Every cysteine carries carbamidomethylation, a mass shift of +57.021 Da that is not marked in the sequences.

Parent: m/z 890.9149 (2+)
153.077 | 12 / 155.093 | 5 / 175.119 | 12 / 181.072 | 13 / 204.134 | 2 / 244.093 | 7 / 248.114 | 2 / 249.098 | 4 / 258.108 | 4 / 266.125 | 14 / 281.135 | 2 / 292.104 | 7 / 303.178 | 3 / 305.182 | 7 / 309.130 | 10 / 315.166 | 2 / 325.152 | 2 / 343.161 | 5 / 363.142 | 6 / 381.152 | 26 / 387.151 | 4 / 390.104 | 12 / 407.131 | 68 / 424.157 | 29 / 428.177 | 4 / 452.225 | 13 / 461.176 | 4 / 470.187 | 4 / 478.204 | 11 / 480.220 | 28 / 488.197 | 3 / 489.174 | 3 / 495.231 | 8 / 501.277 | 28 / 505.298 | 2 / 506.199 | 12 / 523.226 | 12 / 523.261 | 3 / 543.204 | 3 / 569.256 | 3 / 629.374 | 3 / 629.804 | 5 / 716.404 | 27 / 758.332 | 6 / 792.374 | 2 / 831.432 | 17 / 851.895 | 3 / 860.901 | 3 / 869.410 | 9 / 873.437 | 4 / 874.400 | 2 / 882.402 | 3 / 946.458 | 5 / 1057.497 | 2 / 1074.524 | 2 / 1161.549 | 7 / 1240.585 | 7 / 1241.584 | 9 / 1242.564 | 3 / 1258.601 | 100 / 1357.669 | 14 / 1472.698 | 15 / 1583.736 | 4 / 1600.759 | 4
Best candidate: (carb)-HQDVPSQDDSKPTQR, probability 99%
Modified residues: carbamylation on the N-terminus
Calculated monoisotopic mass: 1779.8136 Da
Intensity explained: 70%
Bond coverage: 13 of 14
Species: Homo sapiens
Precursor neutral mass: 1779.815 Da
Peak identities:
- 153.077: a1
- 175.119: y1
- 181.072: b1
- 244.093: internal QD
- 281.135: a2
- 292.104: b2-NH3
- 303.178: y2
- 309.130: b2
- 343.161: internal QDV
- 407.131: b3-NH3
- 424.157: b3
- 428.177: internal PSQD
- 495.231: a4
- 501.277: y4
- 506.199: b4-NH3
- 523.226: b4
- 543.204: internal PSQDD
- 629.374: y5
- 629.804: y11 2+
- 716.404: y6
- 792.374: y14-NH3 2+
- 831.432: y7
- 882.402: precursor-NH3 2+
- 946.458: y8
- 1057.497: y9-NH3
- 1074.524: y9
- 1161.549: y10
- 1240.585: y11-H2O
- 1241.584: y11-NH3
- 1258.601: y11
- 1357.669: y12
- 1472.698: y13
- 1583.736: y14-NH3
- 1600.759: y14

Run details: The biological material was derived from Homo sapiens. Digested with trypsin. Spectra were acquired by HCD fragmentation.